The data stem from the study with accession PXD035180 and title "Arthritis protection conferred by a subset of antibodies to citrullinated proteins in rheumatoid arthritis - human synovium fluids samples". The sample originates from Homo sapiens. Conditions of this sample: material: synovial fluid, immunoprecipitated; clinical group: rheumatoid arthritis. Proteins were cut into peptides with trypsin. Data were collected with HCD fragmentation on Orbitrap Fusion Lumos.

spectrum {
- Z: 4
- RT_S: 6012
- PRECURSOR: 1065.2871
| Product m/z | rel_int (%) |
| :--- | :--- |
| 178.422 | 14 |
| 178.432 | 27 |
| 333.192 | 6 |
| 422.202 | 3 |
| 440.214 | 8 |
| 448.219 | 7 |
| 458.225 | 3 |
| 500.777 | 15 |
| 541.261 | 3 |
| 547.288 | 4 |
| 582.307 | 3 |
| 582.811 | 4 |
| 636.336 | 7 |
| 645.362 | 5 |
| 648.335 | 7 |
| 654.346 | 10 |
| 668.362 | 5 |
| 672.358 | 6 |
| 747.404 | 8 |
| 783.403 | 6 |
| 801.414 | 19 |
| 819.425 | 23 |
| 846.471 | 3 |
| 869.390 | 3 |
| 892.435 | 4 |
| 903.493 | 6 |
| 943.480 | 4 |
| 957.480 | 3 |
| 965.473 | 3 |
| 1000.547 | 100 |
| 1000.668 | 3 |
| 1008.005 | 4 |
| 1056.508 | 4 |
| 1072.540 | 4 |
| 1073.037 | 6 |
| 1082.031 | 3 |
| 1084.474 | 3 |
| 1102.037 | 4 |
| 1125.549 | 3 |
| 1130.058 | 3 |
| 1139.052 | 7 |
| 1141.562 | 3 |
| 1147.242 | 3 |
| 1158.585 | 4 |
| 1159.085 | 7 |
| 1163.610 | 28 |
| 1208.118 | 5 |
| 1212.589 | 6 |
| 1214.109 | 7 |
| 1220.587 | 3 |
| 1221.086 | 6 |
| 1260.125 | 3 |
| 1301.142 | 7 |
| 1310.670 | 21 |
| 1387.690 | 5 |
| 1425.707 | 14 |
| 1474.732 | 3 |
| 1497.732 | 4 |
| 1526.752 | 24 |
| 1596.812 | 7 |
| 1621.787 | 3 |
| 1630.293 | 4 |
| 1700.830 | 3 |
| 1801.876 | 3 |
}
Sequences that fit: {"SSPSVTLFPPSSEELETNKATLVCTITDFYPGVVTVDWK": 0.90}
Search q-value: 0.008
Annotation:
y9 1000.547
y10 1163.610
y13 1526.752
b8 819.425
y11 1310.670
b8-H2O 801.414
y9++ 500.777
y12 1425.707
b7-H2O 654.346
y6 747.404
b5-H2O 440.214
y3 448.219
b22++ isotope 1159.085
y5 648.335
b25-H2O++ 1301.142
b7 672.358
y8 903.493
y2 333.192
b23++ 1208.118
internal-PSVTLF 645.362
b22++ 1158.585
y4 547.288
b21++ 1102.037
b28++ 1474.732
b6-H2O 541.261
y7 846.471
b5 458.225
y10++ 582.307
y31+++ 1147.242